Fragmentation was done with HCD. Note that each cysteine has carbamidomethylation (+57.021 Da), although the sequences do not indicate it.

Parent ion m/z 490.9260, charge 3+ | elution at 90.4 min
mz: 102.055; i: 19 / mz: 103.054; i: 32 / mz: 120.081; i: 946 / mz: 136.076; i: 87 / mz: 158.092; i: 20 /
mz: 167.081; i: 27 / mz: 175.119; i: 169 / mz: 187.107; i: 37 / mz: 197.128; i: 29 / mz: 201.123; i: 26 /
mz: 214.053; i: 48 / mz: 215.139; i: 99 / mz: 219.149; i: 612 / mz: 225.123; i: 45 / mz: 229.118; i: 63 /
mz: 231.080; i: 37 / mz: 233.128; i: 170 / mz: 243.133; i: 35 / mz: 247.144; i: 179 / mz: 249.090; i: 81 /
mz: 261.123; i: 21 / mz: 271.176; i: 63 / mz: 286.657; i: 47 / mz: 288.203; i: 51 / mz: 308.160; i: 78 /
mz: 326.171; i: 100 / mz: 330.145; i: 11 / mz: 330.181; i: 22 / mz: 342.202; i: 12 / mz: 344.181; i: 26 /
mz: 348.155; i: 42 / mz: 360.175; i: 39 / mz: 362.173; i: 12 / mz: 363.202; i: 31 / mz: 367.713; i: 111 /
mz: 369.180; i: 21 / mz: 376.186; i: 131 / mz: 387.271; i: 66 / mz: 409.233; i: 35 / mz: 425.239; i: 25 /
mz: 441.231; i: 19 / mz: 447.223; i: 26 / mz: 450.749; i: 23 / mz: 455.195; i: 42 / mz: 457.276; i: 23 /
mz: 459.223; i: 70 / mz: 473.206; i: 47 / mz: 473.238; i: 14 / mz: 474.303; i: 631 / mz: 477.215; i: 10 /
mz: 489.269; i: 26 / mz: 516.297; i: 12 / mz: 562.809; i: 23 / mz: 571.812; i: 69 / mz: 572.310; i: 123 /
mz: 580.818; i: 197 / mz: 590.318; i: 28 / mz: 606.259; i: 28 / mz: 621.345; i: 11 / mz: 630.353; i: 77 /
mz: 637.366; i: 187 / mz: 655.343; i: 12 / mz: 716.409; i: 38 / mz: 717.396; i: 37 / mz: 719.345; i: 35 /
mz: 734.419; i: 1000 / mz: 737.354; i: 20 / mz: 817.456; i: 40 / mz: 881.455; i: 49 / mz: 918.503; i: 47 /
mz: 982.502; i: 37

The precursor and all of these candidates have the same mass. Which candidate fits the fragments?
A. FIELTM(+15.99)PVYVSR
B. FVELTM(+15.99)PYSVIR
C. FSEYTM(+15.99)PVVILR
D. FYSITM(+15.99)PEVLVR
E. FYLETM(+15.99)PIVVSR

FVELTM(+15.99)PYSVIR, candidate B.

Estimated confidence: 0.99
Peaks accounted for:
175.12 → y1
288.20 → y2
387.27 → y3
474.30 → y4
637.37 → y5
734.42 → y6
367.71 → y6++
881.46 → y7
441.23 → y7++
982.50 → y8
247.14 → b2
376.19 → b3
489.27 → b4
590.32 → b5
737.35 → b6
158.09 → y1-NH3
271.18 → y2-NH3
457.28 → y4-NH3
716.41 → y6-H2O
717.40 → y6-NH3
817.46 → y7-CH4SO
409.23 → y7-CH4SO++
918.50 → y8-CH4SO
572.31 → b5-H2O
719.35 → b6-H2O
219.15 → a2
187.11 → internal-SV
197.13 → internal-LT-H2O
201.12 → internal-VE-CO
215.14 → internal-LT
225.12 → internal-EL-H2O
229.12 → internal-VE
231.08 → internal-TM(+15.99)-H2O
233.13 → internal-PY-CO
243.13 → internal-EL
249.09 → internal-TM(+15.99)
261.12 → internal-PY
326.17 → internal-ELT-H2O
330.15 → internal-PYS-H2O
342.20 → internal-VEL
344.18 → internal-ELT
348.16 → internal-PYS
362.17 → internal-LTM(+15.99)
447.22 → internal-PYSV
102.06 → imm(E)
120.08 → imm(F)
136.08 → imm(Y)